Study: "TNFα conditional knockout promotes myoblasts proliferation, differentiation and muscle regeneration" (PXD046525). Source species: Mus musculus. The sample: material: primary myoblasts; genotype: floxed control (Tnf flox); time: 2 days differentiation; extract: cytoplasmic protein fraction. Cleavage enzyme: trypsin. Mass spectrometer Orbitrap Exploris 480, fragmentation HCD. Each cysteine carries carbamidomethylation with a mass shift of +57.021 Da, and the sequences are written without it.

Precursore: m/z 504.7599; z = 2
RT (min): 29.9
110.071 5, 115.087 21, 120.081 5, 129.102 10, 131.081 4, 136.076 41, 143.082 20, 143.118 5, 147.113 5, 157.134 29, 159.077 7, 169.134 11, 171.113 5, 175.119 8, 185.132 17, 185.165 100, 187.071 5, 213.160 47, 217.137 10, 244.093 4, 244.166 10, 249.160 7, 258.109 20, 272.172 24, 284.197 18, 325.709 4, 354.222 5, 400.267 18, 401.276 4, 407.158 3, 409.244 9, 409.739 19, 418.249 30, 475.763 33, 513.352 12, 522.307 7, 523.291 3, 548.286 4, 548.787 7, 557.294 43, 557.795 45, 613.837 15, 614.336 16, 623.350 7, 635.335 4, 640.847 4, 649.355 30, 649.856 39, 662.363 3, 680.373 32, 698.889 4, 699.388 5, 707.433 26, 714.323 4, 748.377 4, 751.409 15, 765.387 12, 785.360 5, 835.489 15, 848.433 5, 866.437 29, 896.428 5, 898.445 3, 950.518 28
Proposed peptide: AADAGTFLSR
Confidence: near certain, 99%
Mods: none | Molecular formula: C43H69N13O15 | Monoisotopic mass: 1007.5036 Da | Cleavages seen: 6 of 9 | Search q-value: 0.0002 | Source protein: Endophilin-B1 (Sh3glb1, Q9JK48) | Protein positions: 12-21 | Taxon: Mus musculus | Specificity: one end was not made by the enzyme
Peak assignments:
115.087  a2
120.081  immonium F
143.082  b2
175.119  y1
258.109  b3
522.307  y4
623.350  y5
662.363  y6-H2O
680.373  y6
751.409  y7
848.433  y8-H2O
866.437  y8